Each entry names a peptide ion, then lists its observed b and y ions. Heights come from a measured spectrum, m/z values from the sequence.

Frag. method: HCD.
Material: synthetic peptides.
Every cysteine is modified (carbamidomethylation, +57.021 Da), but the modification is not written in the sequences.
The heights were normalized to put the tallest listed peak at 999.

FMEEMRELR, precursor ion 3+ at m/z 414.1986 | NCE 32
```text
175.1190;170 y1
279.1162;20 b2
287.1770;10 y4++
288.2030;300 y2
352.6972;310 y5++
417.2185;140 y6++
481.7398;699 y7++
547.2601;999 y8++
```

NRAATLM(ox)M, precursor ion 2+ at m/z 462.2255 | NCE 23
```text
150.0583;290 y1
271.1513;40 b2
297.0937;480 y2
314.1823;130 b6++
342.1884;20 b3
387.7000;470 b7++
410.1778;60 y3
413.2256;140 b4
511.2255;50 y4
514.2732;160 b5
627.3573;999 b6
653.2997;20 y6
774.3927;509 b7
```

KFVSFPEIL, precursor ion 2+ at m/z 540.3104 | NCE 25
```text
132.1019;350 y1
245.1860;210 y2
353.6998;60 b6++
375.2391;70 b3
418.2211;150 b7++
462.2711;30 b4
471.2813;200 y4
474.7631;70 b8++
609.3395;240 b5
618.3497;20 y5
705.3818;10 y6
706.3923;20 b6
835.4349;999 b7
948.5189;480 b8
```

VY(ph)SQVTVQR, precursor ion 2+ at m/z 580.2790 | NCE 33
```text
175.1190;490 y1
303.1775;200 y2
343.1053;899 b2
402.2459;230 y3
430.1374;90 b3
503.2936;649 y4
558.1960;230 b4
602.3621;440 y5
730.4206;230 y6
817.4526;999 y7
1060.4823;340 y8
```

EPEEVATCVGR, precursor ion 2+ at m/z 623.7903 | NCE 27
```text
175.1190;20 y1
227.1026;30 b2
232.1404;130 y2
331.2088;70 y3
356.1452;20 b3
485.1878;20 b4
491.2395;190 y4
510.7426;10 y9++
559.2690;80 y10++
584.2562;20 b5
592.2872;400 y5
663.3243;999 y6
762.3927;320 y7
891.4353;100 y8
1020.4778;70 y9
```

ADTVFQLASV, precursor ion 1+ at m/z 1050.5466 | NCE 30
```text
205.1183;166 y2
288.1190;853 b3
387.1874;999 b4
534.2559;510 b5
662.3144;500 b6
775.3985;697 b7
846.4356;250 b8
```

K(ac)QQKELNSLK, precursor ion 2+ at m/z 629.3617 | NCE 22
```text
147.1128;929 y1
260.1969;180 y2
299.1714;979 b2
347.2289;330 y3
427.2299;180 b3
461.2718;90 y4
499.7669;549 b8++
544.3090;100 y9++
556.3090;350 b9++
574.3559;330 y5
684.3675;350 b5
703.3985;380 y6
797.4516;140 b6
831.4935;569 y7
911.4945;130 b7
959.5520;999 y8
998.5266;140 b8
1111.6106;889 b9
```

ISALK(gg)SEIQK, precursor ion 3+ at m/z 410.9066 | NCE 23
```text
147.1128;170 y1
201.1234;310 b2
272.1605;110 b3
275.1714;120 y2
302.6687;30 y5++
314.1949;70 b5++
357.7109;20 b6++
385.2445;50 b4
388.2554;210 y3
422.2322;30 b7++
423.7376;260 y6++
480.2797;330 y7++
515.7982;500 y8++
517.2980;120 y4
559.3142;999 y9++
604.3301;549 y5
627.3824;50 b5
843.4570;60 b7
846.4680;130 y6
959.5520;30 y7
```

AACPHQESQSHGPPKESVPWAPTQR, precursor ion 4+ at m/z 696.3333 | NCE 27
```text
143.0815;20 b2
175.1190;30 y1
251.1426;80 y4++
286.6612;10 y5++
303.1122;90 b3
428.2272;999 y7++
501.2780;350 y4
537.2238;30 b5
572.3151;260 y5
581.2619;40 b16+++
610.2726;40 b17+++
617.2569;30 b11++
643.2953;170 b18+++
645.7676;30 b12++
665.2824;30 b6
675.6463;80 b19+++
694.2940;30 b13++
737.6727;40 b20+++
742.8204;30 b14++
746.8990;20 y13++
758.3944;170 y6
761.3517;140 b21+++
775.4097;50 y14++
794.3250;20 b7
795.0561;30 y21+++
806.8679;50 b15++
827.4070;180 y22+++
843.9391;20 y15++
855.4471;639 y7
871.3892;40 b16++
880.7506;20 y23+++
914.9052;60 b17++
964.4394;410 b18++
1009.4156;10 b9
1041.5476;20 y9
1141.5240;20 b21++
1233.5066;20 b11
```

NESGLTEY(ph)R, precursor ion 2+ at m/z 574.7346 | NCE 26
```text
175.1190;20 y1
244.0928;500 b2
331.1248;90 b3
381.1651;10 y5++
388.1463;60 b4
418.1486;90 y2
453.1919;50 y7++
501.2303;40 b5
517.7131;30 y8++
547.1912;130 y3
602.2780;10 b6
648.2389;569 y4
761.3229;130 y5
818.3444;440 y6
905.3765;999 y7
```

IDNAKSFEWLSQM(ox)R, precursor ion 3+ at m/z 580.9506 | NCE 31
```text
175.1190;60 y1
229.1183;160 b2
269.1261;50 y4++
322.1544;50 y2
325.6682;50 y5++
418.7078;30 y6++
450.2129;140 y3
537.2449;999 y4
542.2933;60 b5
546.2615;30 b9++
602.8035;20 b10++
629.3253;50 b6
650.3290;430 y5
756.8668;60 y12++
776.3937;50 b7
814.3803;40 y13++
836.4083;230 y6
905.4363;220 b8
965.4509;70 y7
1091.5156;140 b9
1112.5193;30 y8
1199.5514;80 y9
```

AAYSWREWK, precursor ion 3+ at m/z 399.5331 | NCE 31
```text
143.0815;238 b2
147.1128;238 y1
333.1921;270 y2
402.7112;111 y5++
446.2272;428 y6++
462.2347;32 y3
527.7589;444 y7++
563.2775;159 y8++
618.3358;127 y4
804.4152;412 y5
891.4471;999 y6
1054.5105;48 y7
```